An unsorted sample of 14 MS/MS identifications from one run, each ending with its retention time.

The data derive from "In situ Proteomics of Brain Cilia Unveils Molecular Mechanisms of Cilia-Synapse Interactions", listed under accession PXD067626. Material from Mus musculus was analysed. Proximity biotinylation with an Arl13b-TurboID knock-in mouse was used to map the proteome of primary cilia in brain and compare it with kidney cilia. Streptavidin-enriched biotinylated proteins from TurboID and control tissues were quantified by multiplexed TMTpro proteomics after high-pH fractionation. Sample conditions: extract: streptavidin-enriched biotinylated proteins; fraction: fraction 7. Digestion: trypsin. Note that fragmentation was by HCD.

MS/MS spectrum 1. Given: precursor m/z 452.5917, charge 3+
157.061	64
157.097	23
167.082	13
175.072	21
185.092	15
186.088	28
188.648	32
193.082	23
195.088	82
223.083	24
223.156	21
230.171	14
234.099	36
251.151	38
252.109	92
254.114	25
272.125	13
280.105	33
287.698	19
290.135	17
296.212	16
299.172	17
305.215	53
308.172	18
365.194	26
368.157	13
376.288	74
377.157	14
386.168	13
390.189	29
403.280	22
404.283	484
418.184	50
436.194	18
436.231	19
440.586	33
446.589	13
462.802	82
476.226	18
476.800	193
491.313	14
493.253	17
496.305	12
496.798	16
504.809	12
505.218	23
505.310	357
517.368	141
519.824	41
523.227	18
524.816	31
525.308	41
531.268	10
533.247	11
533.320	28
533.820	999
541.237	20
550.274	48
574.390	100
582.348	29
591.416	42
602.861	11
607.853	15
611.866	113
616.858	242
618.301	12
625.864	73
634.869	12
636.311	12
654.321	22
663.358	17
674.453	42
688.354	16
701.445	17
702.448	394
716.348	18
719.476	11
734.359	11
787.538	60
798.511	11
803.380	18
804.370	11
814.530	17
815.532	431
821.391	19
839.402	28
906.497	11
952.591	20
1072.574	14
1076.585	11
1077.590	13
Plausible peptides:
  [+304.2071]-VLGQLHGGPSS: 0.99
Assignments: 157.097 PS-CO internal, 167.082 PS-H2O internal, 175.072 y_2-H2O, 185.092 PS internal, 186.088 GQ internal, 193.082 y_2, 195.088 HG internal, 223.156 LH-CO internal, 251.151 LH internal, 252.109 HGG internal, 272.125 y_3-H2O, 290.135 y_3, 299.172 LGQ internal, 305.215 intact tag, 308.172 LHG internal, 365.194 LHGG internal, 376.288 a_1, 386.168 y_5-H2O, 404.283 b_1, 436.231 GQLH internal, 446.589 parent-H2O^3, 476.800 b_6^2, 496.305 b_7-H2O^2, 496.798 b_7-NH3^2, 505.310 b_7^2, 517.368 b_2, 523.227 y_6-H2O, 524.816 b_8-H2O^2, 525.308 b_8-NH3^2, 533.820 b_8^2, 541.237 y_6, 574.390 b_3, 582.348 b_9^2, 616.858 b_10-H2O^2, 625.864 b_10^2, 636.311 y_7-H2O, 654.321 y_7, 674.453 a_4, 702.448 b_4, 787.538 a_5, 798.511 b_5-NH3, 815.532 b_5, 821.391 y_9-H2O, 839.402 y_9, 952.591 b_6
Eluted at 38.0 min

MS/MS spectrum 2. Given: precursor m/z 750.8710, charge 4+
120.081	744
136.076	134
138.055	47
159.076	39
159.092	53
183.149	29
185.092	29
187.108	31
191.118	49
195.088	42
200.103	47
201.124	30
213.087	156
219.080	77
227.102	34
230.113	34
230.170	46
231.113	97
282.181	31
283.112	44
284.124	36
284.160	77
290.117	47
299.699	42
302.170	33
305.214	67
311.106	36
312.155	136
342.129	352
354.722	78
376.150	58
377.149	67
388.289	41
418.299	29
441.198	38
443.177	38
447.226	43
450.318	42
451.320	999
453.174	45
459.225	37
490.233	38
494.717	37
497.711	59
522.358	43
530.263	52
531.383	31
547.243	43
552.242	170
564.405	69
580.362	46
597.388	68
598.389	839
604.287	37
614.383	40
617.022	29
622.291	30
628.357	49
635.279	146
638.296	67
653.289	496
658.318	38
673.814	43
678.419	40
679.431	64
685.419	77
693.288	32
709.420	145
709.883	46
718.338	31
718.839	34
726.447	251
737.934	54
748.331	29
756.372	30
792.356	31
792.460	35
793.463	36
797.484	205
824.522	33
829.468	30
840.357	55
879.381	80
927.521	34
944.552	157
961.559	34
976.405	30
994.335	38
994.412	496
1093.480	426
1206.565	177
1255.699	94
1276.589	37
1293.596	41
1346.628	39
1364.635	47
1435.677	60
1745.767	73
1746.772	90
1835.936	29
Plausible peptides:
  HGEEVTPEDVLSAAM[+15.9949]YPDVFAQFK[+304.2071]: 0.99
Assignments: 120.081 imm F, 136.076 imm Y, 159.076 SA internal, 185.092 PD-CO internal, 195.088 b_2, 200.103 AQ internal, 201.124 VT internal, 213.087 PD internal, 219.080 AM[+15.9949] internal, 227.102 PE internal, 230.113 SAA internal, 283.112 M[+15.9949]Y-CO internal, 290.117 AAM[+15.9949] internal, 299.699 y_2^2, 305.214 intact tag, 311.106 M[+15.9949]Y internal, 312.155 PDV internal, 342.129 PED internal, 376.150 YPD internal, 377.149 SAAM[+15.9949] internal, 441.198 PEDV internal, 443.177 TPED internal, 451.320 y_1, 453.174 b_4, 459.225 PDVF internal, 497.711 b_9^2, 530.263 PDVFA internal, 547.243 b_10^2, 552.242 b_5, 598.389 y_2, 628.357 y_8^2, 635.279 b_6-H2O, 638.296 b_12-H2O^2, 653.289 b_6, 658.318 PDVFAQ internal, 673.814 b_13-H2O^2, 709.420 y_3-NH3, 709.883 y_9^2, 718.338 b_14^2, 718.839 b_14^2 isotope, 726.447 y_3, 797.484 y_4, 879.381 b_8, 927.521 y_5-NH3, 944.552 y_5, 976.405 b_9-H2O, 994.412 b_9, 1093.480 b_10, 1206.565 b_11, 1255.699 y_8, 1293.596 b_12, 1346.628 b_13-H2O, 1364.635 b_13, 1435.677 b_14, 1745.767 b_16, 1746.772 b_16 isotope
Eluted at 80.9 min

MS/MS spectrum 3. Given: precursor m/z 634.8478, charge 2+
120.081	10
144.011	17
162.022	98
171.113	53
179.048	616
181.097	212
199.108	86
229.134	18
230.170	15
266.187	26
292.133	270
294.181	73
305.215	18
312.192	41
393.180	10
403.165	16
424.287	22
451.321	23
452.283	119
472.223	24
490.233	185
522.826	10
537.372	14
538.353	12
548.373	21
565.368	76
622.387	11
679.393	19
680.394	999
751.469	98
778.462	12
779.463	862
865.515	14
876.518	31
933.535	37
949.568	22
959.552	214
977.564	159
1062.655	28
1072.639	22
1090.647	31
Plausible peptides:
  [+304.2071]-FIDVPTLC[+57.0215]: 0.99
Assignments: 120.081 imm F, 171.113 PT-CO internal, 179.048 y_1, 181.097 PT-H2O internal, 199.108 PT internal, 292.133 y_2, 294.181 PTL-H2O internal, 305.215 intact tag, 312.192 PTL internal, 393.180 y_3, 424.287 a_1, 452.283 b_1, 472.223 y_4-H2O, 490.233 y_4, 537.372 a_2, 565.368 b_2, 680.394 b_3, 751.469 a_4, 779.463 b_4, 876.518 b_5, 949.568 a_6, 959.552 b_6-H2O, 977.564 b_6, 1062.655 a_7, 1072.639 b_7-H2O, 1090.647 b_7
Eluted at 77.7 min

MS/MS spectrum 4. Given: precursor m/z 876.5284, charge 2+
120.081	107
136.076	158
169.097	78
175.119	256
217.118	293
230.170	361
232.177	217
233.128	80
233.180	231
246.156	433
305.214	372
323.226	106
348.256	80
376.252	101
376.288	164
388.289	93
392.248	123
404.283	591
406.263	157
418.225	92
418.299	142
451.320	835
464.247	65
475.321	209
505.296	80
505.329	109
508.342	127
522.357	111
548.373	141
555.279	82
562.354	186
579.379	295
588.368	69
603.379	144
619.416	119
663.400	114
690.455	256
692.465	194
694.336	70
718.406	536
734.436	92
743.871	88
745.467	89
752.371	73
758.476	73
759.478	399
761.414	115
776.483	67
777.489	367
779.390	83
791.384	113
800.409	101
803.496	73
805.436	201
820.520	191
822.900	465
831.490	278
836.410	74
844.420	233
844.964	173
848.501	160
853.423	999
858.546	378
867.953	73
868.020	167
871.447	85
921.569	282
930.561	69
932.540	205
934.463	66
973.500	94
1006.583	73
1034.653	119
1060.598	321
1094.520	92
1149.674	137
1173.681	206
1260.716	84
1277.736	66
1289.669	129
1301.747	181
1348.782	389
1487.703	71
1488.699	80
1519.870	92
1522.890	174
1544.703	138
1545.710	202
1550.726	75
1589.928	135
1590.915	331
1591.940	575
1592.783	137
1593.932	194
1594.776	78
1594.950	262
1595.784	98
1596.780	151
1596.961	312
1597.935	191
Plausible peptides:
  [+304.2071]-VAQDITQLQK[+304.2071]: 0.99
Assignments: 305.214 intact tag, 376.288 a_1, 404.283 b_1, 451.320 y_1, 475.321 b_2, 562.354 y_2-NH3, 579.379 y_2, 603.379 b_3, 692.465 y_3, 718.406 b_4, 803.496 y_4-NH3, 820.520 y_4, 831.490 b_5, 868.020 parent-NH3^2, 921.569 y_5, 932.540 b_6, 1034.653 y_6, 1060.598 b_7, 1149.674 y_7, 1173.681 b_8, 1260.716 y_8-NH3, 1277.736 y_8, 1301.747 b_9, 1348.782 y_9
Eluted at 55.1 min

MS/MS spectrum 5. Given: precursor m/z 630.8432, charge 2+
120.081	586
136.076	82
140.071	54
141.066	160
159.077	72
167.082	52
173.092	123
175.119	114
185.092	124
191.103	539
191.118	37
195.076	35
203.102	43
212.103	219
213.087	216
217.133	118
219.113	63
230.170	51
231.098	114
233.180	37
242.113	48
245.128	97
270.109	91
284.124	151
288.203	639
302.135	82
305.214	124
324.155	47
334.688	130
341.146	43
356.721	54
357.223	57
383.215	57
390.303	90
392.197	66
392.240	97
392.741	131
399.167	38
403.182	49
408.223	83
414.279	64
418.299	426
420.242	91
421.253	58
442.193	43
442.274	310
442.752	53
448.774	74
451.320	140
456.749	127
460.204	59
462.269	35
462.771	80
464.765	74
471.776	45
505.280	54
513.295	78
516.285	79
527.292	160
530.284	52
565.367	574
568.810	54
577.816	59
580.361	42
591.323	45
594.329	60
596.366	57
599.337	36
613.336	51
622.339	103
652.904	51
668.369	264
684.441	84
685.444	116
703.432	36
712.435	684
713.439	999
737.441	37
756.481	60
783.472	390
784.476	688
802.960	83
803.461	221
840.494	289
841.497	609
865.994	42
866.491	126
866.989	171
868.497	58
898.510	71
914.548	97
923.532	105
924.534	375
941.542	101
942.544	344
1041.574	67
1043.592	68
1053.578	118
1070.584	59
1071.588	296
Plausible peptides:
  [+304.2071]-IFFAGTETA: 0.99
Assignments: 120.081 imm F, 173.092 y_2-H2O, 191.103 y_2, 302.135 y_3-H2O, 305.214 intact tag, 390.303 a_1, 403.182 y_4-H2O, 418.299 b_1, 460.204 y_5-H2O, 565.367 b_2, 684.441 a_3, 712.435 b_3, 783.472 b_4, 840.494 b_5, 923.532 b_6-H2O, 941.542 b_6, 1070.584 b_7
Eluted at 72.4 min

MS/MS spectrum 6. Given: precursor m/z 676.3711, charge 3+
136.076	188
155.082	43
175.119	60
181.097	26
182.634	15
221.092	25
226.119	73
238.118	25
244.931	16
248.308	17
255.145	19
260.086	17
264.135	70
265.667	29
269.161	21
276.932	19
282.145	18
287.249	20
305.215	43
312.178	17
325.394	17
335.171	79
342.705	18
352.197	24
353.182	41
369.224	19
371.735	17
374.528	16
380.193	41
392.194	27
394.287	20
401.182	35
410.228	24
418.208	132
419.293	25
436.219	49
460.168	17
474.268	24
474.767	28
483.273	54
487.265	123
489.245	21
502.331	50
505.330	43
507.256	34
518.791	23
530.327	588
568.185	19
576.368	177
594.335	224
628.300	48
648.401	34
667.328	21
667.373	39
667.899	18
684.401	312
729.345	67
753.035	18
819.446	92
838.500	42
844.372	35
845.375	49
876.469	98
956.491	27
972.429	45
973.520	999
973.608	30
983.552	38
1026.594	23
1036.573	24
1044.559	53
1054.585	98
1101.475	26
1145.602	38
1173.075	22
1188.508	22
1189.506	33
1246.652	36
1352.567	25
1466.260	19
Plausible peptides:
  [+304.2071]-PQPGPTTAPGPQPAGPPR: 0.99
Assignments: 155.082 PG internal, 175.119 y_1, 226.119 QP internal, 255.145 y_2-NH3, 305.215 intact tag, 352.197 y_3-NH3, 353.182 PGPT internal, 369.224 y_3, 380.193 QPGP internal, 410.228 y_8^2, 487.265 y_10^2, 502.331 a_2, 530.327 b_2, 594.335 y_6, 667.373 b_4-NH3, 684.401 b_4, 819.446 y_8, 876.469 y_9, 956.491 y_10-NH3, 973.520 y_10, 983.552 b_7, 1026.594 a_8, 1036.573 b_8-H2O, 1044.559 y_11, 1054.585 b_8, 1145.602 y_12, 1246.652 y_13
Eluted at 28.6 min

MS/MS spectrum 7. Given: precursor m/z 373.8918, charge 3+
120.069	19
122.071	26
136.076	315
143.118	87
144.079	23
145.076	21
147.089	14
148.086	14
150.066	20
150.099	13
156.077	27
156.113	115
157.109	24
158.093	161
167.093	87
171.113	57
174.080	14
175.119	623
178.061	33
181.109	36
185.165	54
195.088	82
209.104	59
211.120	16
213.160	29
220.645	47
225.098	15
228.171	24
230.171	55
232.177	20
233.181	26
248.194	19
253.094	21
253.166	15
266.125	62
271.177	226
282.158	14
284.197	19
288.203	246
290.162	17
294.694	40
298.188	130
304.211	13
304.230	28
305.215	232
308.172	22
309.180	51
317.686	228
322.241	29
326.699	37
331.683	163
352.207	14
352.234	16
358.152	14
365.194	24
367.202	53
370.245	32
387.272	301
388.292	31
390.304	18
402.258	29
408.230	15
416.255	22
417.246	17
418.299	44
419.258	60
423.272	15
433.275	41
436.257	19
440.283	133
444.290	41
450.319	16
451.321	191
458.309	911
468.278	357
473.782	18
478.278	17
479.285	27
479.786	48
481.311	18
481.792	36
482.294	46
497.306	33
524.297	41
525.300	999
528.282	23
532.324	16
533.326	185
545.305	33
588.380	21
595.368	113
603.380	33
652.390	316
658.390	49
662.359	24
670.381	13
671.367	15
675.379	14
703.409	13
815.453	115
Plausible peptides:
  [+304.2071]-YGHAVLR: 0.99
Assignments: 136.076 imm Y, 143.118 AV-CO internal, 157.109 y_1-H2O, 158.093 y_1-NH3, 167.093 GH-CO internal, 171.113 AV internal, 175.119 y_1, 181.109 HA-CO internal, 185.165 VL-CO internal, 195.088 GH internal, 209.104 HA internal, 213.160 VL internal, 266.125 GHA internal, 271.177 y_2-NH3, 284.197 AVL internal, 288.203 y_2, 298.188 y_5^2, 305.215 intact tag, 308.172 HAV internal, 326.699 y_6^2, 331.683 b_3^2, 365.194 GHAV internal, 367.202 b_4^2, 370.245 y_3-NH3, 387.272 y_3, 440.283 a_1, 458.309 y_4, 468.278 b_1, 497.306 a_2, 525.300 b_2, 595.368 y_5, 652.390 y_6, 662.359 b_3
Eluted at 16.0 min

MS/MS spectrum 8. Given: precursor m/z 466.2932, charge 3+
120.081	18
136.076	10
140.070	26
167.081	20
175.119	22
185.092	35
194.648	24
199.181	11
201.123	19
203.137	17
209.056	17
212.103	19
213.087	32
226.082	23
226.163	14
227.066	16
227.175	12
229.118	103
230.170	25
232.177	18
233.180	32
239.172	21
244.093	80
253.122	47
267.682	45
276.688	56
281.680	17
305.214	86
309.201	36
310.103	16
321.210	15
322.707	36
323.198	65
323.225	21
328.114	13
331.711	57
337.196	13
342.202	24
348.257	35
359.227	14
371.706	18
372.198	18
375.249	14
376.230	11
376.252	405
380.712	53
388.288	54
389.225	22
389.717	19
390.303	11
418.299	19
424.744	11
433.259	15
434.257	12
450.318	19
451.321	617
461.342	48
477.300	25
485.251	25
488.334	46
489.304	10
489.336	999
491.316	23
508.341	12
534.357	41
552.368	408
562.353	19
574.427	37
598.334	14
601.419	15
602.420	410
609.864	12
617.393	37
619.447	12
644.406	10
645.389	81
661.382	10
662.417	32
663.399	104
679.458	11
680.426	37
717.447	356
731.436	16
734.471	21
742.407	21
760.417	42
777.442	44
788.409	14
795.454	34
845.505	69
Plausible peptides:
  [+304.2071]-ALLDQTK[+304.2071]: 0.99
Assignments: 199.181 LL-CO internal, 201.123 LD-CO internal, 226.163 y_1^2, 227.175 LL internal, 229.118 LD internal, 244.093 DQ internal, 267.682 y_2-H2O^2, 276.688 y_2^2, 305.214 intact tag, 331.711 y_3-H2O^2, 342.202 LLD internal, 348.257 a_1, 376.252 b_1, 389.225 y_4-H2O^2, 389.717 y_4-NH3^2, 451.321 y_1, 461.342 a_2, 489.336 b_2, 534.357 y_2-H2O, 552.368 y_2, 574.427 a_3, 602.420 b_3, 662.417 y_3-H2O, 663.399 y_3-NH3, 680.426 y_3, 717.447 b_4, 777.442 y_4-H2O, 795.454 y_4, 845.505 b_5
Eluted at 41.2 min

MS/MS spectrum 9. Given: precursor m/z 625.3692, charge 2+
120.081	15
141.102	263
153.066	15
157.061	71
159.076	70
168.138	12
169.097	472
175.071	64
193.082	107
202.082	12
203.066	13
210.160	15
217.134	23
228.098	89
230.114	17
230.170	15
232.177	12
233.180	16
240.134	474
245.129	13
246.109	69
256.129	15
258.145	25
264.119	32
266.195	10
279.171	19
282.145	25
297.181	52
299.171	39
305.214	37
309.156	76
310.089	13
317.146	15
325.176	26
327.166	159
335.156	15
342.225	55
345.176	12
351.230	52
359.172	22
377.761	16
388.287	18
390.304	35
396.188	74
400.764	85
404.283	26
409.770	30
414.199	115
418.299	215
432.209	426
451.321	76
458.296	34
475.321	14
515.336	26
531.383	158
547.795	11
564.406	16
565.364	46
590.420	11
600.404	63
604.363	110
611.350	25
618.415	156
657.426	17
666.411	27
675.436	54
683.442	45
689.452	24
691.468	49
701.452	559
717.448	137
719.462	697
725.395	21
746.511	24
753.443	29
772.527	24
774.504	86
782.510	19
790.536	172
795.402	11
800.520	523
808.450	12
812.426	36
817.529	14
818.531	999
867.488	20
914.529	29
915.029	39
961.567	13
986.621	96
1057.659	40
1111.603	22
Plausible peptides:
  [+304.2071]-LLSTVPAASS: 0.99
Assignments: 141.102 PA-CO internal, 159.076 AS internal, 169.097 PA internal, 175.071 y_2-H2O, 193.082 y_2, 230.114 AAS internal, 240.134 PAA internal, 246.109 y_3-H2O, 264.119 y_3, 305.214 intact tag, 317.146 y_4-H2O, 327.166 PAAS internal, 335.156 y_4, 390.304 a_1, 414.199 y_5-H2O, 418.299 b_1, 432.209 y_5, 531.383 b_2, 590.420 a_3, 600.404 b_3-H2O, 618.415 b_3, 691.468 a_4, 701.452 b_4-H2O, 719.462 b_4, 790.536 a_5, 800.520 b_5-H2O, 818.531 b_5, 986.621 b_7, 1057.659 b_8
Eluted at 59.3 min

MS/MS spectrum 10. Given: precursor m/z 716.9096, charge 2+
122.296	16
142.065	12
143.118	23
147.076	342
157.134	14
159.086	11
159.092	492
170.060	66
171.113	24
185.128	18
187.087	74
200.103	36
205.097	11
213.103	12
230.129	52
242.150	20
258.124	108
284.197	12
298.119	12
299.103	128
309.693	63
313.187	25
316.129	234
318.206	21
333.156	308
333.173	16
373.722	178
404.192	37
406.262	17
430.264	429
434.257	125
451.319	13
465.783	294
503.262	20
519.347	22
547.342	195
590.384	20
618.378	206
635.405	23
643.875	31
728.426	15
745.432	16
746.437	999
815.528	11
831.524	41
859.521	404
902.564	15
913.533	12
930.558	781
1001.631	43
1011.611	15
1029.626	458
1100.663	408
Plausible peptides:
  [+304.2071]-EIAQLAVAWQ: 0.99
Assignments: 143.118 AV-CO internal, 147.076 y_1, 157.134 IA-CO internal, 159.092 imm W, 171.113 AV internal, 185.128 IA internal, 200.103 AQ internal, 230.129 AW-CO internal, 242.150 QL internal, 258.124 AW internal, 284.197 LAV internal, 313.187 IAQ internal, 316.129 y_2-NH3, 333.156 y_2, 404.192 y_3, 406.262 a_1, 434.257 b_1, 503.262 y_4, 519.347 a_2, 547.342 b_2, 590.384 a_3, 618.378 b_3, 728.426 b_4-H2O, 746.437 b_4, 831.524 a_5, 859.521 b_5, 902.564 a_6, 913.533 b_6-NH3, 930.558 b_6, 1001.631 a_7, 1011.611 b_7-H2O, 1029.626 b_7, 1100.663 b_8
Eluted at 77.0 min

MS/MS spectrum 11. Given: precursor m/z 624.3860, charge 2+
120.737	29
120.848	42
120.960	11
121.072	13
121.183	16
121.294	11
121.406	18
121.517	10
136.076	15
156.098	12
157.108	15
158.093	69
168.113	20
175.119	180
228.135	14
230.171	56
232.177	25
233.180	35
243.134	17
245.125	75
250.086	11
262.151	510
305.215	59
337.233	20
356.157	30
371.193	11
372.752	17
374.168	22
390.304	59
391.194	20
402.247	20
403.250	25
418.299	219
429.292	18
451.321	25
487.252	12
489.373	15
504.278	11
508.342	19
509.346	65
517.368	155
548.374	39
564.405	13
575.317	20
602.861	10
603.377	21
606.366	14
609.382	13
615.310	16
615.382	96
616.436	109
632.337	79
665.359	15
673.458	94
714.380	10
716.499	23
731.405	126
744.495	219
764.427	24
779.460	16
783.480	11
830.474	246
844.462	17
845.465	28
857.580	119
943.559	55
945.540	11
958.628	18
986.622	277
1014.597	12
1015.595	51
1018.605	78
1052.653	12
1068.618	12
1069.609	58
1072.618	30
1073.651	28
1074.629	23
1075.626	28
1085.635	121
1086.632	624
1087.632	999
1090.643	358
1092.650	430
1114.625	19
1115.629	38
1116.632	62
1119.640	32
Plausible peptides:
  [+304.2071]-LVVGALESR: 0.99
Assignments: 157.108 y_1-H2O, 158.093 y_1-NH3, 175.119 y_1, 228.135 VGA internal, 243.134 LE internal, 245.125 y_2-NH3, 262.151 y_2, 305.215 intact tag, 371.193 GALE internal, 374.168 y_3-NH3, 390.304 a_1, 391.194 y_3, 418.299 b_1, 487.252 y_4-NH3, 489.373 a_2, 504.278 y_4, 517.368 b_2, 575.317 y_5, 615.310 y_6-NH3, 615.382 parent-H2O^2, 616.436 b_3, 632.337 y_6, 673.458 b_4, 714.380 y_7-NH3, 716.499 a_5, 731.405 y_7, 744.495 b_5, 830.474 y_8, 857.580 b_6, 958.628 a_7, 986.622 b_7, 1073.651 b_8
Eluted at 53.4 min

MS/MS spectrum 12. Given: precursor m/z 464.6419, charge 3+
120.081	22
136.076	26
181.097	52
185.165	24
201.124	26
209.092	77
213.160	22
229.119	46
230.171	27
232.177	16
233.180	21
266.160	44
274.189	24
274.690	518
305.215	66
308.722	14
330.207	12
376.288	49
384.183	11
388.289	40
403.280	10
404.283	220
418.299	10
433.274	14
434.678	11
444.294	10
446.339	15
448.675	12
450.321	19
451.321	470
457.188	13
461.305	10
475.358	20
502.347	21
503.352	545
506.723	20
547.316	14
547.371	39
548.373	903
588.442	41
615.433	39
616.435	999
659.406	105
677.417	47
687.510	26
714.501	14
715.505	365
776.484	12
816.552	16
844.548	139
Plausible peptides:
  [+304.2071]-VVLVEPK[+304.2071]: 0.99
Assignments: 185.165 VL-CO internal, 201.124 VE-CO internal, 213.160 VL internal, 229.119 VE internal, 274.690 y_2^2, 305.215 intact tag, 330.207 y_3-H2O^2, 376.288 a_1, 404.283 b_1, 451.321 y_1, 475.358 a_2, 503.352 b_2, 548.373 y_2, 588.442 a_3, 616.435 b_3, 659.406 y_3-H2O, 677.417 y_3, 687.510 a_4, 715.505 b_4, 776.484 y_4, 816.552 a_5, 844.548 b_5
Eluted at 55.0 min

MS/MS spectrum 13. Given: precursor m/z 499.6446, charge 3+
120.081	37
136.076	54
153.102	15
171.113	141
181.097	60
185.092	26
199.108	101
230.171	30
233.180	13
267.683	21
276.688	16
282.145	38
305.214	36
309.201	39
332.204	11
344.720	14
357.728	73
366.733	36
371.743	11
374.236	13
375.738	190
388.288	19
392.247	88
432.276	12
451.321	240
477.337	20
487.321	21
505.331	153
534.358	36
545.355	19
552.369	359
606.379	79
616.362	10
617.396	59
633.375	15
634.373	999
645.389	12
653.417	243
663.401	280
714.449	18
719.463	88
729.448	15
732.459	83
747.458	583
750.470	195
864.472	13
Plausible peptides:
  [+304.2071]-SLELPTTK[+304.2071]: 0.99
Assignments: 171.113 PT-CO internal, 181.097 PT-H2O internal, 199.108 PT internal, 267.683 y_2-H2O^2, 276.688 y_2^2, 305.214 intact tag, 366.733 y_4-H2O^2, 375.738 y_4^2, 392.247 b_1, 432.276 y_5^2, 451.321 y_1, 477.337 a_2, 487.321 b_2-H2O, 505.331 b_2, 534.358 y_2-H2O, 552.369 y_2, 606.379 a_3, 616.362 b_3-H2O, 634.373 b_3, 653.417 y_3, 719.463 a_4, 729.448 b_4-H2O, 732.459 y_4-H2O, 747.458 b_4, 750.470 y_4
Eluted at 53.5 min

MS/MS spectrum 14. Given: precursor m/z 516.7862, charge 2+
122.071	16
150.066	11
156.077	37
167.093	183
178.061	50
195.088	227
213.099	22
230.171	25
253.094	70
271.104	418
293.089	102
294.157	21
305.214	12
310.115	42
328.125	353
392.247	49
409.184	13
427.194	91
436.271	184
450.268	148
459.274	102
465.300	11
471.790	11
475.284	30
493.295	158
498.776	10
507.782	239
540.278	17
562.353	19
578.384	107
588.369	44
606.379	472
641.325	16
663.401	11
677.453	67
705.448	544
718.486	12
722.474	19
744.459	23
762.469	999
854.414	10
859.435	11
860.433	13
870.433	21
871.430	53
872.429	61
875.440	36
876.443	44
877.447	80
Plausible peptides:
  [+304.2071]-STLVGHD: 0.99
Assignments: 167.093 GH-CO internal, 195.088 GH internal, 253.094 y_2-H2O, 271.104 y_2, 294.157 VGH internal, 305.214 intact tag, 310.115 y_3-H2O, 328.125 y_3, 392.247 b_1, 409.184 y_4-H2O, 427.194 y_4, 450.268 b_6^2, 465.300 a_2, 475.284 b_2-H2O, 493.295 b_2, 507.782 parent-H2O^2, 540.278 y_5, 578.384 a_3, 588.369 b_3-H2O, 606.379 b_3, 641.325 y_6, 677.453 a_4, 705.448 b_4, 744.459 b_5-H2O, 762.469 b_5
Eluted at 15.5 min